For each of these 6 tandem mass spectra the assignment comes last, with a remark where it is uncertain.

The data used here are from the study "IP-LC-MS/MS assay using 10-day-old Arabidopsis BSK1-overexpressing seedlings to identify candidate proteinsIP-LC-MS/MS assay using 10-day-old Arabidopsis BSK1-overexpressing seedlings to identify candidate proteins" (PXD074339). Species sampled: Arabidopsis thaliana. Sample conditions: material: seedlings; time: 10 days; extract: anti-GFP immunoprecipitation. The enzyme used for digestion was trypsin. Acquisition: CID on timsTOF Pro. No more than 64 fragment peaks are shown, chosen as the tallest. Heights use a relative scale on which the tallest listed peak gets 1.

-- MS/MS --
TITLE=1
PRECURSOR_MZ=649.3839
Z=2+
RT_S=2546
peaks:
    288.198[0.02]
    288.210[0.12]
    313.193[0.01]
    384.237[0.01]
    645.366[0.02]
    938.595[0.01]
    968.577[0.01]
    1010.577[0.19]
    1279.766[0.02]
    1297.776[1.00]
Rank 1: [+57.0215]-ALAALRLEDLR
Match confidence: very low
Explained peaks: y2 = 288.198 | y5 = 645.366 | b3 = 313.193 | b9 = 1010.577

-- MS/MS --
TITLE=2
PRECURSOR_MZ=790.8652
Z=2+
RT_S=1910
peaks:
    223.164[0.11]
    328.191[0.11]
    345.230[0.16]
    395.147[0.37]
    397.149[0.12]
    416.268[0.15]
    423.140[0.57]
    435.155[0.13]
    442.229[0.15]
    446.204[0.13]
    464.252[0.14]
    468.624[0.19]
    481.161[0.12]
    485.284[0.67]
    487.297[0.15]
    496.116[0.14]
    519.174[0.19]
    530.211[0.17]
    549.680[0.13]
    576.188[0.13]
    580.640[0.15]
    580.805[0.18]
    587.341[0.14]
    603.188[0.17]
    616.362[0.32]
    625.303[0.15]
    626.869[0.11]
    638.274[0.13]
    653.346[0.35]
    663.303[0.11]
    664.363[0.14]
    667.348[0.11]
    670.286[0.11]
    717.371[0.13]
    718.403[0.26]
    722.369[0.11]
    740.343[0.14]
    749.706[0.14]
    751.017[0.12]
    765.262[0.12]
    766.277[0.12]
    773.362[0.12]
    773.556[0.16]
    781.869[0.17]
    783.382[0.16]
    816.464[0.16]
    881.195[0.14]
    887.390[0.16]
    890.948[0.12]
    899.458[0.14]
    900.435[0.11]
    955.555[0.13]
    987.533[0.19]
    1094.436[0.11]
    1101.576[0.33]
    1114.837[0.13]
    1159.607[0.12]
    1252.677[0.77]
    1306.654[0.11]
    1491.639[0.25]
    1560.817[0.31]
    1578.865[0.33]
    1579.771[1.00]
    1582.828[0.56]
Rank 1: C[+57.0215]DFGGGGNVTEAAIGR
Match confidence: fairly high
Error: +6.9 ppm
Matched intensity: 24%
Cleavages seen: 8 of 15
Peptide ends: one end was not made by the enzyme
Explained peaks: y3 = 345.230 | y4 = 416.268 | y5 = 487.297 | y8 = 816.464 | y10 = 987.533 | y12 = 1101.576 | y14^2+ = 653.346 | b3 = 423.140 | b8 = 765.262 | b11 = 1094.436 | b5-H2O = 519.174 | b6-H2O = 576.188 | a3 = 395.147 | parent-H2O^2+ = 781.869

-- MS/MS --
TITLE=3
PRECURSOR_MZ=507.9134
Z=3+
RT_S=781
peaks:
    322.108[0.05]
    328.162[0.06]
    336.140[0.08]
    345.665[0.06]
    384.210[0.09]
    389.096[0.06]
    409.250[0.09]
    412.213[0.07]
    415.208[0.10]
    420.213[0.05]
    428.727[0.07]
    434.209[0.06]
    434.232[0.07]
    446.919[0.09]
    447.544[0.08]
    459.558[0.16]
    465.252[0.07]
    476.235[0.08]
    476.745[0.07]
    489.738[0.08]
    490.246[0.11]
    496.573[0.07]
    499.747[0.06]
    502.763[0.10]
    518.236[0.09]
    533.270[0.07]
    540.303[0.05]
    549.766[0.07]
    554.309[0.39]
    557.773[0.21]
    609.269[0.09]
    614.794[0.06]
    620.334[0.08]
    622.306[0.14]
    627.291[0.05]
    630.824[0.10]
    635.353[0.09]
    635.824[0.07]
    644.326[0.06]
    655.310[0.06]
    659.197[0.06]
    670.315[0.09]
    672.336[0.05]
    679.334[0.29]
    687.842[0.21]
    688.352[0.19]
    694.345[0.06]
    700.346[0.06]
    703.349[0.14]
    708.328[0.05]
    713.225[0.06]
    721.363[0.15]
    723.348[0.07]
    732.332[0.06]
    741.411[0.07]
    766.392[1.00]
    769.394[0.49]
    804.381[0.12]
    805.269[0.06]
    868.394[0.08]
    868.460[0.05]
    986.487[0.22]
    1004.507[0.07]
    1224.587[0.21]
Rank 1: FNQQHTPDHRLE
Match confidence: low
Explained peaks: y4 = 554.309 | y6 = 766.392 | y8 = 1004.507 | b4 = 518.236 | b11^2+ = 687.842 | y8-H2O = 986.487 | y9-H2O^2+ = 557.773 | y10-NH3^2+ = 622.306 | b11-NH3^2+ = 679.334 | a4 = 490.246

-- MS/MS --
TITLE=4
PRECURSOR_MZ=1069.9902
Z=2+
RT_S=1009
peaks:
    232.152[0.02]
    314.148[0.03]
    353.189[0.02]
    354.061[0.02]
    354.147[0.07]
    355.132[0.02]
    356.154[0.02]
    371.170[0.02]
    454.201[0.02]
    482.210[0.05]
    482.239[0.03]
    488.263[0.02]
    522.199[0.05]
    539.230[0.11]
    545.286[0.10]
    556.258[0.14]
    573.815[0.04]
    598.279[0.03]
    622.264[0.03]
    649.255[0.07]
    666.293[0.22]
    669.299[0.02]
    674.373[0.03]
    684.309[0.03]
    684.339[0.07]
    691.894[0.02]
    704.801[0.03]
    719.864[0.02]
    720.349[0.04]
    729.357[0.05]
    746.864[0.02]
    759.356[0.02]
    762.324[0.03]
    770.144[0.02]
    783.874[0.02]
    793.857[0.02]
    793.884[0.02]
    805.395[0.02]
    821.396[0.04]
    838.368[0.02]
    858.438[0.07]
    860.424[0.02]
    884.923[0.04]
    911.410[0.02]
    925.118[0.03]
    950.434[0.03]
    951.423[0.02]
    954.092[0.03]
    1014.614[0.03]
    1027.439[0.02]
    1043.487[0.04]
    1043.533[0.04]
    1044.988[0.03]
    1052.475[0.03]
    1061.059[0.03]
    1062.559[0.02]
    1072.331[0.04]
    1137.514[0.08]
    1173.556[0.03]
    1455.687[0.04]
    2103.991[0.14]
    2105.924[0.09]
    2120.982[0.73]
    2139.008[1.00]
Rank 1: [+57.0215]-QGQQGQPWEGQGQQGQQGR
Match confidence: low
Explained peaks: y4 = 488.263 | y5 = 545.286 | y8 = 858.438 | y10 = 1043.487 | y13 = 1455.687 | y16^2+ = 884.923 | b3 = 371.170 | b5 = 556.258 | b6 = 684.309 | y14-NH3^2+ = 783.874 | b3-NH3 = 354.147 | b4-NH3 = 482.210 | b5-NH3 = 539.230 | b6-H2O = 666.293 | b8-NH3 = 950.434 | parent = 2139.008

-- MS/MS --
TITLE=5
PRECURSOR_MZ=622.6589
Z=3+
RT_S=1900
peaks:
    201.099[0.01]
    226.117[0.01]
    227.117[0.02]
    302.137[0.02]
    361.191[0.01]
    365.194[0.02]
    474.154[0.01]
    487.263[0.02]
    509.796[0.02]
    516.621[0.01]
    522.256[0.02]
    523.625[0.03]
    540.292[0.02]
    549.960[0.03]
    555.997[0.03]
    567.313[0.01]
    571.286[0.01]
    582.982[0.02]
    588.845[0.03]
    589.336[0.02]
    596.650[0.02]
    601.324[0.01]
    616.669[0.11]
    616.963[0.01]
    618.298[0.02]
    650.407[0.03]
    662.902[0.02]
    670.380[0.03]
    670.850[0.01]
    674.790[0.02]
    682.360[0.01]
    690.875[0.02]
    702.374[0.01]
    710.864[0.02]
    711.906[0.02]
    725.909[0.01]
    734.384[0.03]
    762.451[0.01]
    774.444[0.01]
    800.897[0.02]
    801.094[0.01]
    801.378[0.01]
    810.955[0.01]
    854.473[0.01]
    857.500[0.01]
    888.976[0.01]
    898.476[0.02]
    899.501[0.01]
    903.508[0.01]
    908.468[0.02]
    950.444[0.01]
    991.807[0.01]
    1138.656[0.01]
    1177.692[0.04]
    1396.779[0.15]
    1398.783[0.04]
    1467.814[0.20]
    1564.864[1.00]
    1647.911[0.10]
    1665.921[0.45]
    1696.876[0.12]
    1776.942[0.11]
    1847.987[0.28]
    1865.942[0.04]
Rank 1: AETPAGYPC[+57.0215]IRPIH[+57.0215]VK
Match confidence: very low
Explained peaks: y5 = 650.407 | y9^2+ = 588.845 | y10^2+ = 670.380 | y11 = 1396.779 | y12 = 1467.814 | y13 = 1564.864 | y14 = 1665.921 | b3 = 302.137 | y12-NH3^2+ = 725.909 | y14-H2O = 1647.911 | y15-H2O = 1776.942 | y15-H2O^2+ = 888.976 | parent-H2O^3+ = 616.669

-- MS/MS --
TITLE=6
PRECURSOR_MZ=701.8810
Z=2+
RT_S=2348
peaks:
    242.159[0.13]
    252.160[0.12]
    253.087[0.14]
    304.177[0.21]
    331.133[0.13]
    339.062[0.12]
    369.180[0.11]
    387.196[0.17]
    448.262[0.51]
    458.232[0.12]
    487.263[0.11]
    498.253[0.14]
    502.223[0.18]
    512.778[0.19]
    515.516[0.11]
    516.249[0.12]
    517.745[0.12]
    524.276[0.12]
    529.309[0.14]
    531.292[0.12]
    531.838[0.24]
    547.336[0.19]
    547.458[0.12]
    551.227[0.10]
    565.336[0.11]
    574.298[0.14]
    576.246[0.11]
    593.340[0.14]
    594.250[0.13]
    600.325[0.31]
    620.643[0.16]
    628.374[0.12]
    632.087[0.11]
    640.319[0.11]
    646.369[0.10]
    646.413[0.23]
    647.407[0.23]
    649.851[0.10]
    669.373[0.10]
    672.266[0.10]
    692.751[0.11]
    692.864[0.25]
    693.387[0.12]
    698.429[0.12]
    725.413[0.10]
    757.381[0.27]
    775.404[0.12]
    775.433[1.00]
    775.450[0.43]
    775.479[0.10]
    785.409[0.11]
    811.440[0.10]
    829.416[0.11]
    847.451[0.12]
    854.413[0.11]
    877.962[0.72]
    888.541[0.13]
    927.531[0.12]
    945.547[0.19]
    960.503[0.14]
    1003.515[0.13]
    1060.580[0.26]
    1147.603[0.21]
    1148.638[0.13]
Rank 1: AAISN[+0.9840]GIEVVSVSR
Match confidence: medium
Explained peaks: y4 = 448.262 | y5 = 547.336 | y7 = 775.433 | y8 = 888.541 | y9 = 945.547 | y10 = 1060.580 | y11 = 1147.603 | y11^2+ = 574.298 | b5 = 458.232 | b8 = 757.381 | y5-H2O = 529.309 | y6-H2O = 628.374 | y9-H2O = 927.531 | parent-H2O^2+ = 692.864 | parent-NH3^2+ = 693.387